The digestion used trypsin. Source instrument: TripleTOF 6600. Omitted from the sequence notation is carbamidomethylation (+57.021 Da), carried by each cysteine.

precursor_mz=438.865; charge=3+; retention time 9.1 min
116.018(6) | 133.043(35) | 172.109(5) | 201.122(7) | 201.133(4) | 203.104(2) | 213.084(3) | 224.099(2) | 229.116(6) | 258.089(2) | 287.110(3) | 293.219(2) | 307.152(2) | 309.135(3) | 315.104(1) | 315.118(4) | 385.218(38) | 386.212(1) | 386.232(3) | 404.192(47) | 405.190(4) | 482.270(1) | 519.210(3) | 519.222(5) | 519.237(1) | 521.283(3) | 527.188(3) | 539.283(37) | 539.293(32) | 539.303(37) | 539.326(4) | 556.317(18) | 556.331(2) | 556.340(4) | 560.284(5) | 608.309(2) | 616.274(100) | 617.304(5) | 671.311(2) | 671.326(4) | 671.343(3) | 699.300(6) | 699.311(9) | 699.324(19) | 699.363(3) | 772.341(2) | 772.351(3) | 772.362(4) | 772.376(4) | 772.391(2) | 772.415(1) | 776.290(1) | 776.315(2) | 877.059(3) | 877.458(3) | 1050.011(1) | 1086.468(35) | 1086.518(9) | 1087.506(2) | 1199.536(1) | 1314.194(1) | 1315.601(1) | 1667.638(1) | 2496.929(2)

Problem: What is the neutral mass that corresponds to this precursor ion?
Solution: (m/z − 1.00728) × 3 = 1313.573 Da.

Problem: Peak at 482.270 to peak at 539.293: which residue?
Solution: gap=57.023; residue=glycine (G); residue mass=57.021

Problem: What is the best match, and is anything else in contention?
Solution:
1) RVEPGCPDPCK [0.99]

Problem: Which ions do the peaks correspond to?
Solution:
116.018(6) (?) | 133.043(35) (imm C(cam)) | 172.109(5) (?) | 201.122(7) (internal VE-CO) | 201.133(4) (?) | 203.104(2) (?) | 213.084(3) (?) | 224.099(2) (?) | 229.116(6) (internal VE) | 258.089(2) (internal CP) | 287.110(3) (?) | 293.219(2) (?) | 307.152(2) (?) | 309.135(3) (?) | 315.104(1) (?) | 315.118(4) (?) | 385.218(38) (b3) | 386.212(1) (?) | 386.232(3) (?) | 404.192(47) (y3) | 405.190(4) (?) | 482.270(1) (b4) | 519.210(3) (?) | 519.222(5) (y4) | 519.237(1) (?) | 521.283(3) (b5-H2O) | 527.188(3) (internal PGCPD) | 539.283(37) (?) | 539.293(32) (b5) | 539.303(37) (?) | 539.326(4) (?) | 556.317(18) (?) | 556.331(2) (?) | 556.340(4) (?) | 560.284(5) (?) | 608.309(2) (?) | 616.274(100) (y5) | 617.304(5) (?) | 671.311(2) (?) | 671.326(4) (a6) | 671.343(3) (?) | 699.300(6) (?) | 699.311(9) (?) | 699.324(19) (b6) | 699.363(3) (?) | 772.341(2) (?) | 772.351(3) (?) | 772.362(4) (?) | 772.376(4) (?) | 772.391(2) (?) | 772.415(1) (?) | 776.290(1) (?) | 776.315(2) (?) | 877.059(3) (?) | 877.458(3) (?) | 1050.011(1) (?) | 1086.468(35) (?) | 1086.518(9) (?) | 1087.506(2) (?) | 1199.536(1) (?) | 1314.194(1) (?) | 1315.601(1) (?) | 1667.638(1) (?) | 2496.929(2) (?)

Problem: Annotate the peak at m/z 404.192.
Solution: That's y3 at m/z 404.192, in other words the last 3 residues (PCK), charge 1+.